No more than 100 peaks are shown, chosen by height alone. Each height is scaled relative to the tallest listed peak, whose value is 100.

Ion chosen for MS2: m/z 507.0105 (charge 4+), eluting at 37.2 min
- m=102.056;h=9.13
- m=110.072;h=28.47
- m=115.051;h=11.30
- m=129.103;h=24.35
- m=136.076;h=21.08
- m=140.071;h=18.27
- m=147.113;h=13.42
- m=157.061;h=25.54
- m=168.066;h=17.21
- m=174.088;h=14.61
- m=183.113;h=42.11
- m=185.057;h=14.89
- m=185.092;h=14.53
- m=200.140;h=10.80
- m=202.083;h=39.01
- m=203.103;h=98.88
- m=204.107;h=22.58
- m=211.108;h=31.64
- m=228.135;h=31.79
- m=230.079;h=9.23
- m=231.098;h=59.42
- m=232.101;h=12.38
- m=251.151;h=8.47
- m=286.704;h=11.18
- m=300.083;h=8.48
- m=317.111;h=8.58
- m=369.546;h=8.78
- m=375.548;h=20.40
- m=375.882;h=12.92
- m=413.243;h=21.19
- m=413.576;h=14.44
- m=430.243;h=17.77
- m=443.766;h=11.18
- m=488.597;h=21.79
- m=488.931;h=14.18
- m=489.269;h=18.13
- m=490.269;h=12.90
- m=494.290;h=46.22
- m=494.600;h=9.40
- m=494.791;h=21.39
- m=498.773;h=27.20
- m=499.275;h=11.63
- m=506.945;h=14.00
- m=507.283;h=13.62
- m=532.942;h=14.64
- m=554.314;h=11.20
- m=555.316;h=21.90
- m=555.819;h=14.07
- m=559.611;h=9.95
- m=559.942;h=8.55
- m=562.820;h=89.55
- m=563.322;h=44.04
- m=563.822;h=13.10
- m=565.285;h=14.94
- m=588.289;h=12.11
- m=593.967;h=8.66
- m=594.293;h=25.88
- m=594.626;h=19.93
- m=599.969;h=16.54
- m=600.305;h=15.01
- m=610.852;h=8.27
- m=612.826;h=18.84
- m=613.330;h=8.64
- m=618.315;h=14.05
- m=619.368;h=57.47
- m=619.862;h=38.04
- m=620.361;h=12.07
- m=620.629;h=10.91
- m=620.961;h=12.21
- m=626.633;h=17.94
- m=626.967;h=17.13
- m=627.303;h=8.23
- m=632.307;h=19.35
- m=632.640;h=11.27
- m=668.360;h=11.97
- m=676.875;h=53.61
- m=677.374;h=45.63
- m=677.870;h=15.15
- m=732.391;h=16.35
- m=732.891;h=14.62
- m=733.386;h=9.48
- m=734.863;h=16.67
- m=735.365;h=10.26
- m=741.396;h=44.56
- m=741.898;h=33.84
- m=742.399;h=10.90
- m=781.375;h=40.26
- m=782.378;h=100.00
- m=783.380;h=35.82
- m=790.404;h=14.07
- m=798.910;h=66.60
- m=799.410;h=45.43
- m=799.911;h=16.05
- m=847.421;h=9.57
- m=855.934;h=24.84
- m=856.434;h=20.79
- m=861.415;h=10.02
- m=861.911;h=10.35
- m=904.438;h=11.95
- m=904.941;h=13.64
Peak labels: 147.11 (y1); 286.70 (y4 2+); 443.77 (y7 2+); 494.29 (y8 2+); 562.82 (y9 2+); 375.55 (y9 3+); 619.37 (y10 2+); 413.24 (y10 3+); 676.88 (y11 2+); 741.40 (y12 2+); 494.60 (y12 3+); 798.91 (y13 2+); 532.94 (y13 3+); 855.93 (y14 2+); 599.97 (y15 3+); 228.14 (b2); 129.10 (y1-H2O); 610.85 (y10-NH3 2+); 668.36 (y11-NH3 2+); 732.39 (y12-H2O 2+); 790.40 (y13-NH3 2+); 847.42 (y14-NH3 2+); 211.11 (b2-NH3); 200.14 (a2); 174.09 (internal-NS-CO); 202.08 (internal-NS); 230.08 (internal-ND); 251.15 (internal-IH); 317.11 (internal-SND); 102.06 (immonium E); 110.07 (immonium H); 375.88 (y9 3+ 13C); 413.58 (y10 3+ 13C); 494.79 (y8 2+ 13C); 563.32 (y9 2+ 13C); 563.82 (y9 2+ 13C2); 600.31 (y15 3+ 13C); 677.37 (y11 2+ 13C); 677.87 (y11 2+ 13C2); 732.89 (y12-H2O 2+ 13C); 733.39 (y12-H2O 2+ 13C2); 741.90 (y12 2+ 13C); 742.40 (y12 2+ 13C2); 799.41 (y13 2+ 13C); 799.91 (y13 2+ 13C2); 856.43 (y14 2+ 13C)
Match: LNSNDEDIHTANERRLK
Assignment confidence: very strong, 99%
Elemental formula: C82H137N29O31
Theoretical neutral mass: 2024.0035 Da
Precursor error: +4.6 ppm
From protein: Argininosuccinate lyase (ASL, P04424)
Position in protein: 81-97
Protein's organism: Homo sapiens

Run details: The sample is from Homo sapiens. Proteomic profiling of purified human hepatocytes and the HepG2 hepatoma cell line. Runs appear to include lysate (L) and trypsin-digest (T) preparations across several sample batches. The sample: method: Q Exactive, LC-MS/MS. Proteins were cut into peptides with trypsin. Fragmentation | HCD.